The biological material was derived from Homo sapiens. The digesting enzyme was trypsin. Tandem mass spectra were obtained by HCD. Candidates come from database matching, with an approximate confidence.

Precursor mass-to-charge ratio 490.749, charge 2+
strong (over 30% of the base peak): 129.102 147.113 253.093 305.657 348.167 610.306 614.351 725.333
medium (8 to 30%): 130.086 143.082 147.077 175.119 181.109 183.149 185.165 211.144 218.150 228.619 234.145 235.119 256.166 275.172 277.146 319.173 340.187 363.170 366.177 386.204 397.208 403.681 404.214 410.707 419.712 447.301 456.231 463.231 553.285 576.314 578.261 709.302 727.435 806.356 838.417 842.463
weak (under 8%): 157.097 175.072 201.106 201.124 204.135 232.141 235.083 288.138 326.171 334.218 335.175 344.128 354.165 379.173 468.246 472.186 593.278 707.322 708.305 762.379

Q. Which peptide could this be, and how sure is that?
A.
1. [+43.0058]-VIDGPHSGR [almost certain]

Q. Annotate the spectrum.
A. 175.119 -> y(1), 232.141 -> y(2), 319.173 -> y(3), 456.231 -> y(4), 228.619 -> y(4) 2+, 553.285 -> y(5), 277.146 -> y(5) 2+, 610.306 -> y(6), 305.657 -> y(6) 2+, 725.333 -> y(7), 363.170 -> y(7) 2+, 838.417 -> y(8), 419.712 -> y(8) 2+, 143.082 -> b(1), 256.166 -> b(2), 593.278 -> y(6)-NH3, 707.322 -> y(7)-H2O, 708.305 -> y(7)-NH3, 354.165 -> y(7)-H2O 2+, 410.707 -> y(8)-H2O 2+, 366.177 -> b(7)-H2O 2+, 235.119 -> PH internal, 379.173 -> GPHS internal